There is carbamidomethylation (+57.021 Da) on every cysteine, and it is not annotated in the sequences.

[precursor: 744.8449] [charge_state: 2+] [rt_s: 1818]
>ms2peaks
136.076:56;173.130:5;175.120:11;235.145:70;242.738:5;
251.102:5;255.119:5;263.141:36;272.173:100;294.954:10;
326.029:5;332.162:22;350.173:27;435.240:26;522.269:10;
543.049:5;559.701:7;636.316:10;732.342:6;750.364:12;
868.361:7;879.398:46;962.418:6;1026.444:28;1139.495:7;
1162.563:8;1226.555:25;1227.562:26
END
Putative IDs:
#1 VYSLM(+15.99)ENNSYPR [99%]
Chemical formula: C64H97N17O22S
Theoretical neutral mass: 1487.6715 Da
Explained intensity: 89%
Protein match: Regulator of G-protein signaling 2 (RGS2, P41220)
Protein positions: 177-188
Measured neutral mass: 1487.675 Da
Ion assignments: 272.17 -> y2 | 235.15 -> a2 | 136.08 -> immonium Y | 879.40 -> y7 | 263.14 -> b2 | 1026.44 -> y8 | 350.17 -> b3 | 435.24 -> y3 | 1227.56 -> y10 isotope | 1226.56 -> y10 | 332.16 -> b3-H2O | 750.36 -> y6 | 175.12 -> y1 | 522.27 -> y4 | 636.32 -> y5 | 1162.56 -> y10-CH4SO | 732.34 -> y6-H2O | 251.10 -> YS internal

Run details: Sample: Homo sapiens. The proteins were cleaved with trypsin. The fragments were produced by HCD.